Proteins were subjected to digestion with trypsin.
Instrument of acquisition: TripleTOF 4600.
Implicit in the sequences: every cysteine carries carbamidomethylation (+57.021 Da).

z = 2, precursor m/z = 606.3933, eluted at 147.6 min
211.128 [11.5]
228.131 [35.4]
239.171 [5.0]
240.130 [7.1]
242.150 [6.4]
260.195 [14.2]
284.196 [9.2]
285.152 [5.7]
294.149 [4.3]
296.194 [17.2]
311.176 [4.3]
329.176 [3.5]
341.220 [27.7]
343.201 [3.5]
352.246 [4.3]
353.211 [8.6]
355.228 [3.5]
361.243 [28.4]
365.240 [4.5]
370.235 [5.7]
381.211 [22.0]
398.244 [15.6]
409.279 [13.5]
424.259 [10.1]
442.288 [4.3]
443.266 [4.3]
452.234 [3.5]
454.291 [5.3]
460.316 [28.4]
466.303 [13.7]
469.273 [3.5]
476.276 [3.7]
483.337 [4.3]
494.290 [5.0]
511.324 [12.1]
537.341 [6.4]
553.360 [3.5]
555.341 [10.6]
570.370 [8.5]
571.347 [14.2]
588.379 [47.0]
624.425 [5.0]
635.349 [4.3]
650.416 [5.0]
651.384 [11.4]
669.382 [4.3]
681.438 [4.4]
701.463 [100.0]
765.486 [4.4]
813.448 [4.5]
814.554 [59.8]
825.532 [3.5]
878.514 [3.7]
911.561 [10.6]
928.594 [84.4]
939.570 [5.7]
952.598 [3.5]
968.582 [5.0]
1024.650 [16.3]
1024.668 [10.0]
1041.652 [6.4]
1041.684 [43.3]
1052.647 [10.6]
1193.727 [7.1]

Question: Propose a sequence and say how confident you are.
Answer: GILNLLQVTIK
ID confidence: 0.99
Other candidates: n/a

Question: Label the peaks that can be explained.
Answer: 242.15 -> internal LQ; 260.20 -> y2; 284.20 -> b3; 341.22 -> internal ILN; 361.24 -> y3; 381.21 -> b4-NH3; 398.24 -> b4; 460.32 -> y4; 483.34 -> a5; 494.29 -> b5-NH3; 511.32 -> b5; 570.37 -> y5-H2O; 571.35 -> y5-NH3; 588.38 -> y5; 624.43 -> b6; 701.46 -> y6; 814.55 -> y7; 911.56 -> y8-NH3; 928.59 -> y8; 952.60 -> b9; 1024.65 -> y9-NH3; 1041.65 -> y9

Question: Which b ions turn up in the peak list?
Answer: b3, b4, b5, b6 and b9.

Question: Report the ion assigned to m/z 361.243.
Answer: Peak m/z 361.243 -> y3: the last 3 residues (TIK), charge 1+.